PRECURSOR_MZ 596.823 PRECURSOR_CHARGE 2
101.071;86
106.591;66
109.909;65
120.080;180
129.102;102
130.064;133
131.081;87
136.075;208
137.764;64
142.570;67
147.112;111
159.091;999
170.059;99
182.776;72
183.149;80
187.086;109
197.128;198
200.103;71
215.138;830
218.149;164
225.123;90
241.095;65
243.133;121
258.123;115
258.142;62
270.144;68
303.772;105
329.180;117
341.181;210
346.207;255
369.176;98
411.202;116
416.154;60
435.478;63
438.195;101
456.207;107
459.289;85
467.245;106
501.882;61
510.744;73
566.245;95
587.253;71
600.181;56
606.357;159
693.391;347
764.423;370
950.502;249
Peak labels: 147.112 [y1], 218.149 [y2], 346.207 [y3], 459.289 [y4], 606.357 [y5], 693.391 [y6], 764.423 [y7], 950.502 [y8], 243.133 [b2], 129.102 [y1-H2O], 329.180 [y3-NH3], 467.245 [y8-NH3++], 225.123 [b2-H2O], 411.202 [b3-H2O], 215.138 [a2], 200.103 [internal-QA], 258.123 [internal-WA], 101.071 [imm Q], 120.080 [imm F], 159.091 [imm W]
Putative peptide: EIWASFIQAK
Posterior probability: 99%
PTMs: none | Formula: C57H85N13O15 | Monoisotopic mass: 1191.6288 Da | Matched intensity: 65% | Backbone bonds with an ion: 8 of 9 | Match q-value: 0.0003 | Protein: von Willebrand factor D and EGF domain-containing protein-like (LOC116304055, A0A6P8IRQ8) | Neutral mass: 1191.631 Da

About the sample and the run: Sample origin: Actinia fragacea. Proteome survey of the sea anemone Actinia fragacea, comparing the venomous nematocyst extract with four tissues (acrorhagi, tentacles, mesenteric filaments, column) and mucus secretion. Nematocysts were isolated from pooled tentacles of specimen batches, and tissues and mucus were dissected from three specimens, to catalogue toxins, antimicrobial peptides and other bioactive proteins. Recorded for this sample: extract: SDT buffer protein extract, trypsin digest. Enzyme: trypsin. The spectra were recorded on Q Exactive HF.